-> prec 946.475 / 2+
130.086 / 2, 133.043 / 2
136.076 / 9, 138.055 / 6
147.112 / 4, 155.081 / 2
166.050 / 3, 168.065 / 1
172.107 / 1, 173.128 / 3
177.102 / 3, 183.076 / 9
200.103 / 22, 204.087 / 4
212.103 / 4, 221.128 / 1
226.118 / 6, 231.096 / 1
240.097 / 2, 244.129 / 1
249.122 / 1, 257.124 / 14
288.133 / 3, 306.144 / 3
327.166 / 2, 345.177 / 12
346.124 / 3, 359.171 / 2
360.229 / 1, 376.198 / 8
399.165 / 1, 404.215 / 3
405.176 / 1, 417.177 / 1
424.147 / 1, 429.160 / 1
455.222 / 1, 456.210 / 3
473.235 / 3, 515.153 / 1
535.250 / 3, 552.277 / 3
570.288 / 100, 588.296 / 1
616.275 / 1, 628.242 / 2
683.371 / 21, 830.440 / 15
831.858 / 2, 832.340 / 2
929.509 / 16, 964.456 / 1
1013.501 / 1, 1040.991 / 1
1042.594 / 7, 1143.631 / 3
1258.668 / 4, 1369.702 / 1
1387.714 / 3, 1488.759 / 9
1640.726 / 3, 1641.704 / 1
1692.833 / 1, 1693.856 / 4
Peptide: AQGFTEDTIVFLPQTD[Dehydrated]K, probability 85%
Elemental formula: C86H130N20O28
Bond coverage: 15 of 16
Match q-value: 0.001
Taxon: Homo sapiens
Assigned peaks:
147.112: y1
244.129: y2
345.177: y3
473.235: y4
570.288: y5
683.371: y6
830.440: y7
929.509: y8
1042.594: y9
1143.631: y10
1258.668: y11
1387.714: y12
1488.759: y13
1692.833: y15
200.103: b2
257.124: b3
130.086: y1-NH3
226.118: y2-H2O
327.166: y3-H2O
455.222: y4-H2O
456.210: y4-NH3
552.277: y5-H2O
1369.702: y12-H2O
183.076: b2-NH3
240.097: b3-NH3
616.275: b6-H2O
832.340: b8-H2O
172.107: a2
221.128: internal FT-CO
231.096: internal TE
249.122: internal FT
288.133: internal GFT-H2O
306.144: internal GFT
346.124: internal TED
360.229: internal IVF

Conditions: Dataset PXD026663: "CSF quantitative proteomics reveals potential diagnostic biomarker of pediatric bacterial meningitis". The sample is from Homo sapiens. Sample details: material: cerebrospinal fluid. The peptides result from digestion with trypsin. The measurements were made on Q Exactive. Fragment peaks have been charge-reduced to 1+ wherever their charge could be determined.